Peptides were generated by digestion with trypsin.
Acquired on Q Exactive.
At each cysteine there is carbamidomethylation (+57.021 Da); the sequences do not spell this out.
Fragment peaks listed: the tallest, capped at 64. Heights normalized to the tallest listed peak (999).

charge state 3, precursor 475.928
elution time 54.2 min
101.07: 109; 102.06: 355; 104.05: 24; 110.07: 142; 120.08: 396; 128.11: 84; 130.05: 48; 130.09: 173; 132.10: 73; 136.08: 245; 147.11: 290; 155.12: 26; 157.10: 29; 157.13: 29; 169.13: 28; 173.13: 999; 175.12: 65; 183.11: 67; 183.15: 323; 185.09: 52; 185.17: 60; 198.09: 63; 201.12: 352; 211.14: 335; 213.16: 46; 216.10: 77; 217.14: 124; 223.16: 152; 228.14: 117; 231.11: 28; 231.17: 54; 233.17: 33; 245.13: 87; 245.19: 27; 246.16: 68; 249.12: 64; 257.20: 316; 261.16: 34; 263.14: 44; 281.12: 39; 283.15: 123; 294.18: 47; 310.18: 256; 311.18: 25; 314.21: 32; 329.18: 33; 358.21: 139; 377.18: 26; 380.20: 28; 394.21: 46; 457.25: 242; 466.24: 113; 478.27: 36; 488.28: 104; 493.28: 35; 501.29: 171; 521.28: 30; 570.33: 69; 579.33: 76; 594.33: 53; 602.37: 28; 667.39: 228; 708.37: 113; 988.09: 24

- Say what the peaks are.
  y1 +K at 147.11; y2 +Y at 310.18; y3 +F at 457.25; y4 +L at 570.33; y5 +P at 667.39; b2 +TV at 201.12; b3 +L at 314.21; y1-NH3 at 130.09; b2-H2O at 183.11; a2 at 173.13; int(PL-CO) at 183.15; int(VL-CO) at 185.17; int(NT-H2O) at 198.09; int(PL) at 211.14; int(VL) at 213.16; int(NT) at 216.10; int(LN) at 228.14; int(LF-CO) at 233.17; int(LF) at 261.16; int(LNT-H2O) at 311.18; int(LNT) at 329.18; int(PLF) at 358.21; int(PLFY) at 521.28; imm E at 102.06; imm F at 120.08; imm Y at 136.08

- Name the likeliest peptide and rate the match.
  TVLNTTEPLFYK
Assignment confidence: firm, 99%
Lower-ranked matches: none close

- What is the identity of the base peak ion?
  m/z 173.13 is a2: the first 2 residues (TV), charge 1+, minus CO.

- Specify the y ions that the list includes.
  y1, y2, y3, y4 and y5.

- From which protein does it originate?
  Cadherin domain-containing protein (HMPREF9195_00103, A0AA87THL0, Treponema medium), residues 118 to 129.

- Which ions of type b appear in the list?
  b2 and b3.